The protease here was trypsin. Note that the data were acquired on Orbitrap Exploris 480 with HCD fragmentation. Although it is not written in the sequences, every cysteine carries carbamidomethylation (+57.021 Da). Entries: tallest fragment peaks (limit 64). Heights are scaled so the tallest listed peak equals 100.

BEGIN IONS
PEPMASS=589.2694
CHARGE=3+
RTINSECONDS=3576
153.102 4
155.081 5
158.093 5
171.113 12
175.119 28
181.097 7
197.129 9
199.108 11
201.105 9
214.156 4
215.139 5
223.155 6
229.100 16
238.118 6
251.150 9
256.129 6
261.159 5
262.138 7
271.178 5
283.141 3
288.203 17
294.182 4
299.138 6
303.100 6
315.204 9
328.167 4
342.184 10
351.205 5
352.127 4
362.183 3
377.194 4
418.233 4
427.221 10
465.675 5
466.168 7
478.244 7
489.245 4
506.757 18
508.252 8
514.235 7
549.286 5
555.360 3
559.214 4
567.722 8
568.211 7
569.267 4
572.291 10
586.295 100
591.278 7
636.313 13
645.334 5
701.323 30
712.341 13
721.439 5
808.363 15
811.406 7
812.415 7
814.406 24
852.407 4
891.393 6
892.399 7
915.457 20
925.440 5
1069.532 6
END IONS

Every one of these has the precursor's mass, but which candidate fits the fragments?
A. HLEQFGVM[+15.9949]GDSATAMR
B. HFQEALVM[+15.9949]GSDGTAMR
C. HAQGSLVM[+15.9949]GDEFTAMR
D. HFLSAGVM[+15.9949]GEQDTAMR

A
Matched ions (b and y): 11 for A, 3 for B, 3 for C and 3 for D.

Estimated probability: 99%
Identified fragments: y1 = 175.119, y8 = 808.363, b6 = 712.341, y6 = 636.313, b2 = 251.150, b4 = 508.252, y4 = 478.244, b7 = 811.406, y9-CH4SO = 891.393, a2 = 223.155, y5 = 549.286, y1-NH3 = 158.093, b5++ = 328.167, y3 = 377.194, b3-H2O = 362.183